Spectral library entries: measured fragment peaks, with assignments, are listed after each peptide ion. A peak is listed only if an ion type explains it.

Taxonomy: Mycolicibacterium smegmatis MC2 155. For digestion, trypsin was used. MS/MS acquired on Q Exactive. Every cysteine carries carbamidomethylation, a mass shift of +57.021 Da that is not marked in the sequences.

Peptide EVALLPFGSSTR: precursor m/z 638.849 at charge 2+
[102.055, 44] (a1)
[120.081, 53] (imm(F))
[143.118, 29] (int. VA-28)
[157.133, 73] (int. AL-28)
[158.092, 35] (y1-17)
[171.112, 52] (int. VA)
[175.119, 145] (y1)
[185.128, 90] (int. AL)
[201.123, 323] (a2)
[211.107, 51] (b2-18)
[217.133, 92] (int. PF-28)
[229.118, 213] (b2)
[245.130, 37] (int. PF)
[282.144, 175] (b3-18)
[298.210, 29] (int. ALL)
[300.155, 373] (b3)
[302.150, 35] (int. PFG)
[376.189, 58] (y7(2+))
[385.245, 53] (a4)
[389.184, 35] (int. PFGS)
[395.228, 46] (b4-18)
[413.239, 110] (b4)
[507.250, 70] (y5)
[574.330, 30] (y11(2+))
[654.317, 82] (y6)
[733.362, 62] (y7-18)
[734.350, 80] (y7-17)
[751.371, 1000] (y7)
[864.455, 196] (y8)
[977.538, 82] (y9)
[1048.578, 107] (y10)
Confidence: 99%